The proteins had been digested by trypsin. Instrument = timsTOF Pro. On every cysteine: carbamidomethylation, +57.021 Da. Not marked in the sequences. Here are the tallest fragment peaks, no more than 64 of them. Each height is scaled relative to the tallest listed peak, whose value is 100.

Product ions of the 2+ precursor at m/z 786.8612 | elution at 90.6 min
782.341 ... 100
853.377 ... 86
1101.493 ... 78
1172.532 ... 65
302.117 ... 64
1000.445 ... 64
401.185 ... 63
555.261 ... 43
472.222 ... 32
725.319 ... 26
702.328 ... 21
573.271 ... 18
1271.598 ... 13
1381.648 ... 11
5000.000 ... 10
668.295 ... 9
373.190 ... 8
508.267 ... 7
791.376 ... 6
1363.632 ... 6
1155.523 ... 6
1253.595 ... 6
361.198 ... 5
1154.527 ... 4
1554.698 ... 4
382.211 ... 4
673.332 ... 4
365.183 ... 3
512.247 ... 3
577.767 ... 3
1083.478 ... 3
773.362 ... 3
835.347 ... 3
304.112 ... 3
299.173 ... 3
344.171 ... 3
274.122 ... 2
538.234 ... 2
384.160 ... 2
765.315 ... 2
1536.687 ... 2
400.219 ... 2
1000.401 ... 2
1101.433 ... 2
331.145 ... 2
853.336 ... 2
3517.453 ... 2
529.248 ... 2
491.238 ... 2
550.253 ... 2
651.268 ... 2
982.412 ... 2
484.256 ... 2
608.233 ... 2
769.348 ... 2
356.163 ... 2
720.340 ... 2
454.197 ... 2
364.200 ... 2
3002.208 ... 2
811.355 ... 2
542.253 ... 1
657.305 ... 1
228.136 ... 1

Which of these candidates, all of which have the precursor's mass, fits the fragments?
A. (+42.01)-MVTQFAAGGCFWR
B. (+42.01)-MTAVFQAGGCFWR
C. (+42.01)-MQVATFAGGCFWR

Choose C, (+42.01)-MQVATFAGGCFWR. The b and y ion matches total 8 for A, 8 for B and 16 for C.

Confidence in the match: high
Marked peaks:
y2+	361.198
y3+	508.267
y4+	668.295
y5+	725.319
y6+	782.341
y7+	853.377
y8+	1000.445
y9+	1101.493
y10+	1172.532
y11+	1271.598
b2+	302.117
b3+	401.185
b4+	472.222
b5+	573.271
b6+	720.340
b7+	791.376
y2-NH3+	344.171
y3-NH3+	491.238
y4-NH3+	651.268
y6-NH3+	765.315
y9-H2O+	1083.478
y10-H2O+	1154.527
y10-H2O++	577.767
y11-H2O+	1253.595
y12-H2O+	1381.648
b3-NH3+	384.160
b5-H2O+	555.261
b6-H2O+	702.328
b7-H2O+	773.362
a2+	274.122
a3+	373.190
int(QV)	228.136
int(QVA)	299.173
int(QVAT)	400.219
y10-H2O+ 13C	1155.523